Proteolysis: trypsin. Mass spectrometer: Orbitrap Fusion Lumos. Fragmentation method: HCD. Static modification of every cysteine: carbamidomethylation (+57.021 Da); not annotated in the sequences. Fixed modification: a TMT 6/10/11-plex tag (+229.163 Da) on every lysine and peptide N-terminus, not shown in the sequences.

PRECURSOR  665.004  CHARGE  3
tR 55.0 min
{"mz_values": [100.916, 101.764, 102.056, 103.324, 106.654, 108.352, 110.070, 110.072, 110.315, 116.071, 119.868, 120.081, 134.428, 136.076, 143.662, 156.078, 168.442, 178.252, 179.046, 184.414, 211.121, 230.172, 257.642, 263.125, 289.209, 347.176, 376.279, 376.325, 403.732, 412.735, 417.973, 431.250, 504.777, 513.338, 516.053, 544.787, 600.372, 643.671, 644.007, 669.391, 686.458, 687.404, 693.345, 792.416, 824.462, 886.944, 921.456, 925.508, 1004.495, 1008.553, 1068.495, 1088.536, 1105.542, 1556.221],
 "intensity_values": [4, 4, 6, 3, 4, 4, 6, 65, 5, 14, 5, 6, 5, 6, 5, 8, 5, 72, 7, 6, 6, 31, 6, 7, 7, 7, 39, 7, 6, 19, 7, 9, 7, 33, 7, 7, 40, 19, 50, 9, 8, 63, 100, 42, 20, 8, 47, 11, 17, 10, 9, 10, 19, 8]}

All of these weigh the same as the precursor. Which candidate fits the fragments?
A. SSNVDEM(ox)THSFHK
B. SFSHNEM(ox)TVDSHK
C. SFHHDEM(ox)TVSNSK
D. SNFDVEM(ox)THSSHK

It is D, SNFDVEM(ox)THSSHK.

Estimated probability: 0.99
Fragment assignments:
ion	m/z
imm. E	102.06
imm. H	110.07
imm. F	120.08
tag ion	230.17
a1	289.21
y1	376.28
y5-H2O++	403.73
y5++	412.74
b2	431.25
y2	513.34
y3	600.37
precursor-CH4SO+++	643.67
y4-H2O	669.39
y4	687.40
b4	693.35
b5	792.42
y5	824.46
b6	921.46
y6	925.51
b7-CH4SO	1004.50
y7-CH4SO	1008.55
b7	1068.50
b8-CH4SO	1105.54